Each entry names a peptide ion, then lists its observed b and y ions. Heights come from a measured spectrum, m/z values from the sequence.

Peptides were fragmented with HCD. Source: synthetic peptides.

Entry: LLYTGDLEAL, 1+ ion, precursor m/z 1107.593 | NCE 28
<peaks>
994.509:298 y9
976.499:4001 b9
905.461:5615 b8
881.425:2883 y8
776.419:4816 b7
718.362:2722 y7
663.335:9999 b6
617.314:2080 y6
560.293:111 y5
548.308:909 b5
491.286:2727 b4
445.266:587 y4
390.239:2912 b3
332.182:733 y3
227.175:3581 b2
203.139:384 y2
132.102:185 y1
</peaks>

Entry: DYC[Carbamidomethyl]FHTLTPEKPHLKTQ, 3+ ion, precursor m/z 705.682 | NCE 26
<peaks>
1392.625:386 b11
1264.530:1651 b10
1178.653:581 y10
1077.605:2047 y9
1038.435:3584 b8
984.985:1910 b16 2+
937.387:1694 b7
934.462:2707 b15 2+
918.975:3127 y15 2+
870.414:954 b14 2+
838.960:3562 y14 2+
824.303:1725 b6
813.872:942 b13 2+
765.425:5356 y13 2+
723.415:9999 y6
723.255:2060 b5
696.896:5327 y12 2+
646.372:1395 y11 2+
626.362:1682 y5
589.830:2390 y10 2+
586.197:364 b4
539.306:6425 y9 2+
519.721:632 b8 2+
489.303:1615 y4
439.128:3073 b3
426.259:2790 y7 2+
376.219:1511 y3
362.211:8510 y6 2+
313.685:978 y5 2+
279.098:1216 b2
248.124:3696 y2
147.076:7529 y1
</peaks>

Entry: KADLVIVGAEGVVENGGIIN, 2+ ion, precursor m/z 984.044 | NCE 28
<peaks>
1380.773:1434 b14
1251.731:5092 b13
1228.617:826 y13
1152.662:6689 b12
1100.558:604 y11
1053.594:2397 b11
996.572:3596 b10
867.530:3488 b9
815.426:1191 y8
804.933:2109 b17 2+
796.493:1146 b8
776.422:4292 b16 2+
747.912:756 b15 2+
739.471:9999 b7
716.357:1059 y7
690.890:815 b14 2+
640.403:8197 b6
626.369:2302 b13 2+
587.315:732 y6
576.835:2165 b12 2+
527.319:7416 b5
428.250:1763 b4
315.166:867 b3
246.145:7104 y2
200.139:637 b2
133.061:2839 y1
</peaks>

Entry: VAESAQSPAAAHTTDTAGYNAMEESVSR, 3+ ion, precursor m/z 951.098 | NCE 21
<peaks>
1868.808:157 y17
1731.749:182 y16
1630.701:183 y15
1529.654:196 y14
1437.661:164 b15
1414.627:582 y13
1341.091:1800 y26 2+
1313.579:582 y12
1276.570:4279 y25 2+
1242.542:2544 y11
1233.053:2673 y24 2+
1202.521:337 b24 2+
1197.535:6533 y23 2+
1185.521:889 y10
1138.000:337 b23 2+
1133.506:8261 y22 2+
1089.990:9999 y21 2+
1073.479:419 b22 2+
1041.463:543 y20 2+
1022.457:2666 y9
1007.959:1498 b21 2+
1005.945:776 y19 2+
983.479:256 b11
972.440:1194 b20 2+
970.426:876 y18 2+
934.908:872 y17 2+
915.419:1465 b19 2+
912.442:909 b10
908.414:1964 y8
866.378:522 y16 2+
841.405:446 b9
837.377:2369 y7
833.887:746 b18 2+
805.376:1855 b17 2+
770.368:741 b8
769.858:659 b16 2+
719.334:679 b15 2+
707.817:272 y13 2+
706.337:1514 y6
673.315:2600 b7
661.820:182 b14 2+
657.293:231 y12 2+
621.775:250 y11 2+
593.264:346 y10 2+
586.283:3015 b6
577.294:748 y5
511.732:143 y9 2+
458.225:3088 b5
448.251:857 y4
387.187:1459 b4
361.219:249 y3
300.155:2398 b3
262.151:942 y2
175.119:425 y1
171.113:3056 b2
</peaks>

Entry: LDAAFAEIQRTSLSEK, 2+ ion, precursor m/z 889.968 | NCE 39
<peaks>
1665.844:165 y15
1550.817:280 y14
1479.780:614 y13
1408.743:2140 y12
1303.664:375 b12
1261.675:3115 y11
1216.632:193 b11
1190.638:2121 y10
1115.584:720 b10
1061.595:2012 y9
948.511:1506 y8
820.452:1140 y7
740.394:263 y13 2+
718.341:179 b7
704.875:199 y12 2+
664.351:674 y6
631.341:226 y11 2+
589.298:187 b6
563.304:496 y5
518.261:147 b5
476.271:323 y4
371.193:1567 b4
363.187:1952 y3
300.155:8153 b3
276.155:553 y2
229.118:9999 b2
147.113:2112 y1
</peaks>

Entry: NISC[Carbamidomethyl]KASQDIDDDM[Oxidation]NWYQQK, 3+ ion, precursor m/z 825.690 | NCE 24
<peaks>
1586.643:411 y12
1471.616:669 y11
1358.532:5766 y10
1347.584:901 b12
1243.505:2208 y9
1232.558:1074 b11
1128.478:1756 y8
1124.468:9999 y18 2+
1117.531:1960 b10
1100.949:607 b18 2+
1080.952:561 y17 2+
1013.451:1582 y7
1004.447:5161 b9
1000.936:567 y16 2+
955.388:1859 b16 2+
901.370:431 y14 2+
889.420:1254 b8
866.416:3703 y6
761.361:1349 b7
752.373:3757 y5
736.312:595 y11 2+
731.809:1037 b13 2+
679.770:662 y10 2+
674.329:2032 b6
622.256:510 y9 2+
616.782:491 b11 2+
603.292:540 b5
566.293:8788 y4
564.743:570 y8 2+
559.269:496 b10 2+
507.229:822 y7 2+
502.727:3567 b9 2+
403.230:5790 y3
315.166:981 b3
275.171:4511 y2
228.134:7651 b2
147.113:3347 y1
</peaks>

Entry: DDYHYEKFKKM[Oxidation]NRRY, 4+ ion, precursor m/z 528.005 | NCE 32
<peaks>
823.289:841 b6
789.914:3357 y11 2+
708.382:1665 y10 2+
665.328:3361 y14 3+
643.861:1096 y9 2+
626.986:6742 y13 3+
579.814:4194 y8 2+
572.631:9999 y12 3+
531.183:1277 b4
526.945:5766 y11 3+
506.279:3542 y7 2+
472.591:932 y10 3+
442.232:1407 y6 2+
429.577:1764 y9 3+
386.878:2005 y8 3+
231.061:2333 b2
182.081:2123 y1
</peaks>

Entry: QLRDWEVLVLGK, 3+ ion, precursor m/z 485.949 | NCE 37
<peaks>
1040.552:288 b8
927.468:933 b7
828.400:4738 b6
757.482:203 y7
699.357:1726 b5
628.439:1311 y6
607.848:119 y10 2+
529.371:3581 y5
513.278:2379 b4
416.287:4096 y4
414.704:256 b6 2+
398.251:362 b3
350.182:97 b5 2+
317.218:9013 y3
265.189:81 y5 2+
257.143:98 b4 2+
242.150:259 b2
204.134:9999 y2
159.113:71 y3 2+
147.113:2798 y1
</peaks>

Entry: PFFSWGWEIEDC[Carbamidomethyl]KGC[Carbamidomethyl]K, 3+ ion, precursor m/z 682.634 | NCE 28
<peaks>
1394.605:174 b11
1381.588:647 y11
1324.566:452 y10
1150.536:375 b9
1138.487:1463 y9
1037.452:1329 b8
1009.444:2385 y8
974.921:3603 y15 2+
901.387:9999 y14 2+
896.360:3632 y7
827.853:5048 y13 2+
784.337:2964 y12 2+
767.317:2005 y6
722.330:760 b6
691.297:2968 y11 2+
665.308:685 b5
662.787:848 y10 2+
652.291:1380 y5
505.226:1606 y8 2+
492.260:463 y4
479.229:975 b4
448.684:656 y7 2+
392.197:1546 b3
384.162:379 y6 2+
364.165:1150 y3
326.649:1034 y5 2+
307.143:307 y2
245.128:7245 b2
147.113:667 y1
</peaks>

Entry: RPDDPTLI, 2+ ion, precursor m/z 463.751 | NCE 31
<peaks>
795.400:4277 b7
682.315:9999 b6
581.268:798 b5
484.215:9965 b4
369.188:1891 b3
341.661:230 b6 2+
291.138:194 b5 2+
254.161:564 b2
245.186:2270 y2
132.102:4794 y1
</peaks>

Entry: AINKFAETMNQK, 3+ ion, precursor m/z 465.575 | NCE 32
<peaks>
968.451:9999 y8
821.382:7353 y7
750.345:3296 y6
645.372:1498 b6
621.302:6537 y5
605.798:3061 y10 2+
574.335:1470 b5
548.776:1821 y9 2+
520.255:5161 y4
389.214:6865 y3
275.171:1709 y2
185.128:3767 b2
147.113:2824 y1
</peaks>

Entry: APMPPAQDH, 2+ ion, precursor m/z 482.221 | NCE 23
<peaks>
808.366:871 b8
664.305:9999 y6
332.656:2221 y6 2+
300.138:1714 b3
169.097:6611 b2
156.077:7270 y1
</peaks>

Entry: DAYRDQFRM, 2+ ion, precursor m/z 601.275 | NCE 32
<peaks>
896.390:1216 b7
749.321:1493 b6
696.313:2663 y5
621.263:3325 b5
581.286:3401 y4
543.761:9999 y8 2+
526.749:1760 b8 2+
508.243:451 y7 2+
506.236:1341 b4
453.228:674 y3
426.711:287 y6 2+
350.135:269 b3
306.159:558 y2
187.071:886 b2
150.058:739 y1
</peaks>